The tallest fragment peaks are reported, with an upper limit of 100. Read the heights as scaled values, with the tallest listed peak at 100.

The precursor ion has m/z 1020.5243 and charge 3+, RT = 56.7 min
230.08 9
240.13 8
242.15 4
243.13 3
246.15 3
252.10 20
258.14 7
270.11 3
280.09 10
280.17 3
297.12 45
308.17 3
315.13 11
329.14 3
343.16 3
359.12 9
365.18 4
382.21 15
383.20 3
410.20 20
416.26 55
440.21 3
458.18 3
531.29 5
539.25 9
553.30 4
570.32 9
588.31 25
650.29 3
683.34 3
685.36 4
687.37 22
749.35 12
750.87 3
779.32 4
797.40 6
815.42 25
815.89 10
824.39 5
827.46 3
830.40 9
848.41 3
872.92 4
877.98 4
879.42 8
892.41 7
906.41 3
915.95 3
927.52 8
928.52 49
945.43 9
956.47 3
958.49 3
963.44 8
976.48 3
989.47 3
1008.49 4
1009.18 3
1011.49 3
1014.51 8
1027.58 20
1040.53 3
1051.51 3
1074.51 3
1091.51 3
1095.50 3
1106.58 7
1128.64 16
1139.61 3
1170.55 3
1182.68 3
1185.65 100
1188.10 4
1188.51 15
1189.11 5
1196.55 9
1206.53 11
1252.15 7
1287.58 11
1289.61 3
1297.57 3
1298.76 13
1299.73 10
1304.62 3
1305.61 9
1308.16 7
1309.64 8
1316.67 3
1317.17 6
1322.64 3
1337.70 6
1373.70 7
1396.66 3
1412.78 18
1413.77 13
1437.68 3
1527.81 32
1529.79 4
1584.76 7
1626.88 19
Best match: E(cam)QIEKYDQDVKVDNIGTVLQVGDGIAR (low, 55%); else (cam)-EQIEKYDQDVKVDNIGTVLQVGDGIAR (very low, 10%)
Peak assignments (first sequence): 1185.65 is y12 | 416.26 is y4 | 928.52 is y9 | 297.12 is b2-H2O | 1527.81 is y15 | 815.42 is y8 | 588.31 is y6 | 687.37 is y7 | 410.20 is b3-H2O | 1027.58 is y10 | 1626.88 is y16 | 1412.78 is y14 | 1128.64 is y11 | 1188.51 is b9-H2O | 1298.76 is y13 | 1287.58 is b10-H2O | 315.13 is b2 | 1206.53 is b9 | 815.89 is b13-NH3++ | 830.40 is b6-H2O | 230.08 is internal DN | 945.43 is b7-H2O | 1305.61 is b10 | 539.25 is b4-H2O | 359.12 is internal DQD | 1014.51 is p-H2O+++ | 963.44 is b7 | 240.13 is internal EK-H2O | 927.52 is y18++ | 1252.15 is y23++ | 1308.16 is y24-NH3++ | 258.14 is internal EK | 1106.58 is y21++ | 1317.17 is y24++ isotope | 824.39 is b13++ | 531.29 is y5 | 872.92 is b14-NH3++ | 1008.49 is b17-NH3++ | 242.15 is internal QI | 1188.10 is y22++ | 685.36 is b5 | 877.98 is y17++ | 1322.64 is b23++ | 1316.67 is y24++ | 848.41 is b6 | 329.14 is internal VDN | 246.15 is y2 | 343.16 is internal QDV | 1091.51 is b8 | 1040.53 is y20-NH3++ | 243.13 is internal IE | 458.18 is internal DQDV

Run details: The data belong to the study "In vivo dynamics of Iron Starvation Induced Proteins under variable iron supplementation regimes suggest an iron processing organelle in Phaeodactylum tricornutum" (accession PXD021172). Sample from Phaeodactylum tricornutum. Sample conditions: material: cells. The digest was prepared with trypsin. MS used: Q Exactive Plus.